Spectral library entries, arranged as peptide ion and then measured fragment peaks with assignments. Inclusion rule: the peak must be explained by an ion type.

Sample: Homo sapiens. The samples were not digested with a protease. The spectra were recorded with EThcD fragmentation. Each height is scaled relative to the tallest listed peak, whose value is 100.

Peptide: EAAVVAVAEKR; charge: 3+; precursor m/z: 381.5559
287.195;11 "z2"
303.213;28 "y2"
337.203;10 "y6(2+)"
353.183;10 "b4-H2O"
371.193;16 "b4"
378.727;12 "z7(2+)"
386.738;38 "y7(2+)"
428.267;10 "z8(2+)"
436.269;12 "y8(2+)"
463.783;18 "z9(2+)"
470.261;15 "b5"
471.790;17 "y9(2+)"
499.300;30 "z10(2+)"
586.343;50 "z5"
602.361;16 "y5"
657.386;67 "c7"
673.398;15 "y6"
711.405;11 "b8"
728.430;43 "c8"
756.446;32 "z7"
772.466;15 "y7"
855.515;23 "z8"
857.473;72 "c9"
926.557;28 "z9"
927.561;38 "z9+H"
985.567;100 "c10"
997.585;10 "z10"
998.604;44 "z10+H"
Probability: 99%

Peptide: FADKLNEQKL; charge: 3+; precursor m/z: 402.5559
120.081;40 "F immonium"
187.071;9 "int. AD"
191.118;16 "a2"
219.113;17 "b2"
334.141;8 "b3"
479.258;53 "c4"
494.277;19 "y8(2+)"
501.282;9 "z4"
517.304;11 "y4"
521.787;11 "z9(2+)"
529.799;23 "y9(2+)"
546.296;76 "c9(2+)"
615.324;22 "z5"
706.389;100 "c6"
728.414;40 "z6"
744.432;15 "y6"
835.430;58 "c7"
856.499;33 "z7"
872.519;7 "y7"
963.490;88 "c8"
971.523;12 "z8"
972.539;14 "z8+H"
1043.581;7 "z9+H"
1091.591;14 "c9"
Probability: 99%

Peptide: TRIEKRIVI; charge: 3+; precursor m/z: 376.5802
258.154;5 "b2"
275.183;30 "c2"
388.267;71 "c3"
401.256;76 "c6(2+)"
427.784;6 "z7(2+)"
457.797;29 "c7(2+)"
484.339;10 "z4"
498.818;18 "b8(2+)"
505.837;7 "z8(2+)"
506.334;7 "z8(2+) 13C"
507.332;47 "c8(2+)"
517.310;100 "c4"
527.333;6 "int. RIEK"
612.431;72 "z5"
628.452;14 "y5"
645.405;57 "c5"
741.477;57 "z6"
757.502;5 "y6"
801.506;35 "c6"
854.560;35 "z7"
914.597;8 "c7"
1010.654;7 "z8"
1011.664;21 "z8+H"
Probability: 99%

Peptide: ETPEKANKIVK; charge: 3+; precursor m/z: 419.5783
342.882;37 "y9(3+)"
413.578;69 "precursor-H2O(3+)"
471.344;33 "z4"
513.819;70 "y9(2+)"
564.321;34 "c10(2+)"
564.822;43 "c10(2+) 13C"
656.424;34 "z6"
673.354;45 "c6"
784.515;100 "z7"
787.398;77 "c7"
915.496;94 "c8"
1111.656;30 "z10"
Probability: 99%

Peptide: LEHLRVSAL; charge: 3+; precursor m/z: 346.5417
132.102;42 "y1"
203.139;20 "y2"
215.139;52 "a2"
243.135;20 "b2"
397.219;85 "c3"
409.238;28 "b7-H2O(2+)"
418.246;50 "b7(2+)"
426.756;51 "c7(2+)"
444.754;33 "b8-H2O(2+)"
453.763;51 "b8(2+)"
462.277;75 "c8(2+)"
462.775;87 "y8(2+)"
529.326;54 "z5"
642.404;39 "z6"
658.429;27 "y6"
666.417;45 "c5"
765.472;100 "c6"
779.470;57 "z7"
908.518;60 "z8"
923.540;30 "c8"
Probability: 99%